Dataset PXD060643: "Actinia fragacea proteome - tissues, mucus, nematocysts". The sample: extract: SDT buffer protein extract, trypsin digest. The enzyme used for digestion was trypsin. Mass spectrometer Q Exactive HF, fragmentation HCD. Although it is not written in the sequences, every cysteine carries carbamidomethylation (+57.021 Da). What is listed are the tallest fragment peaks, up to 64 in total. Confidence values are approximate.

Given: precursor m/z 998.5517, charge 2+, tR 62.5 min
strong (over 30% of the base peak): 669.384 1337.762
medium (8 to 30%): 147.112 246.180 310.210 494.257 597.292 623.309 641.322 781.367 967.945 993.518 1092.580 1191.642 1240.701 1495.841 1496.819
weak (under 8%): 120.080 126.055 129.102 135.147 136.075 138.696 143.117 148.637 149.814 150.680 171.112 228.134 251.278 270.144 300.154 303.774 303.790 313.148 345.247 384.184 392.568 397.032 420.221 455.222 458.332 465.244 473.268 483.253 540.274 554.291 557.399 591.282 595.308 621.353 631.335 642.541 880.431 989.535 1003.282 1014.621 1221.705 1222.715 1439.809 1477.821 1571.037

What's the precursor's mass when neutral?
Computed: 1995.089 Da. Method: (m/z − 1.00728) × 2.

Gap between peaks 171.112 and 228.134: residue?
The gap equals 57.022 and corresponds to glycine (G), which has a residue mass of 57.021.

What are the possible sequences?
GLGSSVGTPPEGITADVLVVK
Estimated probability: 99%
Close rivals: none found

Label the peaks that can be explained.
147.112 -> y1; 246.180 -> y2; 345.247 -> y3; 458.332 -> y4; 557.399 -> y5; 1014.621 -> y10; 1240.701 -> y12; 1337.762 -> y13; 669.384 -> y13^2; 1495.841 -> y15; 171.112 -> b2; 228.134 -> b3; 129.102 -> y1-H2O; 1477.821 -> y15-H2O; 384.184 -> b5-H2O; 483.253 -> b6-H2O; 540.274 -> b7-H2O; 641.322 -> b8-H2O; 143.117 -> a2; 989.535 -> precursor-H2O^2; 300.154 -> internal EGI; 494.257 -> internal PPEGI; 595.308 -> internal PPEGIT

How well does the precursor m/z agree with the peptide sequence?
Compared with the calculated m/z (998.5517), the error amounts to 0.0 ppm.